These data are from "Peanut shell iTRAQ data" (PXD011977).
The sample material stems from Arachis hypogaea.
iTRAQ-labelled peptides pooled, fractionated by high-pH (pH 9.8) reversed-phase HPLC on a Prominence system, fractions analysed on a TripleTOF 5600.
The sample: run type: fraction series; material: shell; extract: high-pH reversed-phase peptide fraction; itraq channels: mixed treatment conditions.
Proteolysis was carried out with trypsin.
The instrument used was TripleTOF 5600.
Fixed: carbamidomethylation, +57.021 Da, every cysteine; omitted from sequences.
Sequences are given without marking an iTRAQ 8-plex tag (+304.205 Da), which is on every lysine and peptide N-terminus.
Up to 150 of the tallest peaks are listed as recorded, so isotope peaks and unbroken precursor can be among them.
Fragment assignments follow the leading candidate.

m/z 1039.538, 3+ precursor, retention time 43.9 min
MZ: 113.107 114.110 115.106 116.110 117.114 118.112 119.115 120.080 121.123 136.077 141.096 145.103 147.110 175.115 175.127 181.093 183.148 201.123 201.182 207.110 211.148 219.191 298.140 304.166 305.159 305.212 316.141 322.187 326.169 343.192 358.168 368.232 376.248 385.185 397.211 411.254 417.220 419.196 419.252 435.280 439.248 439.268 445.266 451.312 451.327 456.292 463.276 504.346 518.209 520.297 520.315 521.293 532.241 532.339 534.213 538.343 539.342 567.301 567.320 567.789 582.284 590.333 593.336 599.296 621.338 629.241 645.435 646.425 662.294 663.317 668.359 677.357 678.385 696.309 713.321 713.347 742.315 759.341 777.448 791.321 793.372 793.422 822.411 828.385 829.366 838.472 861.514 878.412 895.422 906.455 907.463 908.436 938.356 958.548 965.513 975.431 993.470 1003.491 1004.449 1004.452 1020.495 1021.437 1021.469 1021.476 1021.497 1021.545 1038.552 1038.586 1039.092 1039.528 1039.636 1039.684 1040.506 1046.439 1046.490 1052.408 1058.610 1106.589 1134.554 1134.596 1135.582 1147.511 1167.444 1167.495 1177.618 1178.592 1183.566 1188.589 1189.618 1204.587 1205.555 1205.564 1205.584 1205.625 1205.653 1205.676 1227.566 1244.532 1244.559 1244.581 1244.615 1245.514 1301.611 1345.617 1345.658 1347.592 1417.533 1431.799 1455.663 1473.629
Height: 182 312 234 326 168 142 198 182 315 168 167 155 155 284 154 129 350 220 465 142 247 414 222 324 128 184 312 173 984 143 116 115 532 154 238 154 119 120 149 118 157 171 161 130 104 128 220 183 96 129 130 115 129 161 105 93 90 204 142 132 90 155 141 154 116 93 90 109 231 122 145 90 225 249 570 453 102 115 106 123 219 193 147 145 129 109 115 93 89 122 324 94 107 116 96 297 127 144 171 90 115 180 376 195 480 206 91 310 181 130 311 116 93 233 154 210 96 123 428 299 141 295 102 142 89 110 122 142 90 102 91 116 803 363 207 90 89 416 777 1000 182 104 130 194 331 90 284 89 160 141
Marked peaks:
int PLD 326.169
y10 1244.559
b1 376.248
y5 713.347
b9 1134.554
b10 1205.625
reporter ion 116.110
reporter ion 121.123
reporter ion 114.110
y7 975.431
y9 1147.511
y1 175.115
y5-NH3 696.309
reporter ion 115.106
b5 678.385
b2 463.276
reporter ion 119.115
b8 1021.476
y11 1345.617
intact tag 305.212
reporter ion 113.107
y2 322.187
b8-NH3 1004.449
reporter ion 117.114
imm Y 136.077
b2-H2O 445.266
y12-H2O 1455.663
y4 599.296
int PLDLQT 668.359
b8-H2O 1003.491
reporter ion 118.112
b10-NH3 1188.589
b3 520.297
int PTAFD 532.241
y2-NH3 305.159
a2 435.280
b4 621.338
Proposed peptide: ASGTGDNNLAPLDLQTPTAFDNNYFR
P(correct): 99%
Next best: nothing close
Modifications: only the fixed ones | Chemical formula: C129[13C]7H206N37[15N]O46 | Theoretical neutral mass: 3115.5154 Da | Neutral mass: 3115.592 Da